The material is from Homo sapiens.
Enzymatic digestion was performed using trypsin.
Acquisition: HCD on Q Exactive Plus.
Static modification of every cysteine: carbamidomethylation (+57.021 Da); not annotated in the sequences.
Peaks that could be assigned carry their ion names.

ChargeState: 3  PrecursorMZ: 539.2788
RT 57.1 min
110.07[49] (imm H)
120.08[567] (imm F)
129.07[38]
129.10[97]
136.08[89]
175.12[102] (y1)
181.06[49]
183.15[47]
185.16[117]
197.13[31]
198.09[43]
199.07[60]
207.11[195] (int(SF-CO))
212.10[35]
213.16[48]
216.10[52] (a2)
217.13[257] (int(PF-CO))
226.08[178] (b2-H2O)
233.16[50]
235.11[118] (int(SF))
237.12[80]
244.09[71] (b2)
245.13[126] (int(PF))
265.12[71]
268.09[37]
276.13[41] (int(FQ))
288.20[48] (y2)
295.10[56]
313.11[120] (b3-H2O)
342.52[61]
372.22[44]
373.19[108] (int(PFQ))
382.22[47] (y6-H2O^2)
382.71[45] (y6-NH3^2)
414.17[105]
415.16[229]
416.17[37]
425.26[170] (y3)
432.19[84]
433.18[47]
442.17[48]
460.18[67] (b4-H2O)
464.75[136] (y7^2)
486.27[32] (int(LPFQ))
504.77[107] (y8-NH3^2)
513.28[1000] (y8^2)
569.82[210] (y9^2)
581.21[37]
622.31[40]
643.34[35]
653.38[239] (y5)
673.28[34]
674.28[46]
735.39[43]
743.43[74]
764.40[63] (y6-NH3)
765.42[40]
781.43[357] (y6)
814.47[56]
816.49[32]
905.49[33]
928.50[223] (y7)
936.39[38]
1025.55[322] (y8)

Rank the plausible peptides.
ENSFLPFQIDHIR
Assignment confidence: 0.99
Lower-ranked matches: -